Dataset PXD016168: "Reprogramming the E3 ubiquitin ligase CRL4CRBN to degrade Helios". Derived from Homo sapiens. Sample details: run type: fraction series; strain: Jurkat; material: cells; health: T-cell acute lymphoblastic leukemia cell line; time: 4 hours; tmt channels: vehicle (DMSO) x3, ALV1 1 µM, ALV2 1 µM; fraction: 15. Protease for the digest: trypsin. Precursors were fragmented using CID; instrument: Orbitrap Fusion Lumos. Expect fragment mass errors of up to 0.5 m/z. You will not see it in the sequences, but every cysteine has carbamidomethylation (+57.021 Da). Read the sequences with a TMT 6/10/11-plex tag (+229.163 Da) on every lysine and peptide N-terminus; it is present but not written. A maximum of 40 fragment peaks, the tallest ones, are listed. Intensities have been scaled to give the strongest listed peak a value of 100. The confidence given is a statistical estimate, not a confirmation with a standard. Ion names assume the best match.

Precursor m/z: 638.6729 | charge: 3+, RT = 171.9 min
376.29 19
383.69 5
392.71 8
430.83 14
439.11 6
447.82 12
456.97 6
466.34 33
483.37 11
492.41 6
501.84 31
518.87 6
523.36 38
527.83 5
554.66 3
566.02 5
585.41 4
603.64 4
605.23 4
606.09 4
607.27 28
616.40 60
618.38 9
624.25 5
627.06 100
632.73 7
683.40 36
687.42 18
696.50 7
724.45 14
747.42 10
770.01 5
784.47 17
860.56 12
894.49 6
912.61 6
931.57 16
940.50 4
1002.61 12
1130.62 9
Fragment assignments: y1 +K at 376.29, y2 +F at 523.36, y3 +C at 683.40, y4 +T at 784.47, y4++ at 392.71, y5 +Q at 912.61, y5++ at 456.97, y6++ +A at 492.41, y7++ +A at 527.83, b4 at 747.42, b5 +I at 860.56, b5++ at 430.83, b6 +A at 931.57, b6++ at 466.34, b7 +A at 1002.61, b7++ at 501.84, b8 +Q at 1130.62, b8++ at 566.02, b10++ +TC at 696.50, b11++ +F at 770.01, y5-H2O at 894.49, y6-H2O++ at 483.37, y7-H2O++ at 518.87, b9-H2O++ at 607.27, b10-H2O++ at 687.42, b3 or b9++ at 616.40, precursor-H2O+++ at 632.73
Putative IDs: {"AEWMIAAQTCFK": "99%"}
Molecular formula: C81[13C]8H138N18[15N]2O22S2 | Mass error: +1.2 ppm | Explained intensity: 71% | Bond coverage: 8 of 11 | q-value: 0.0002 | Protein match: Long-chain-fatty-acid--CoA ligase 4 (ACSL4, O60488)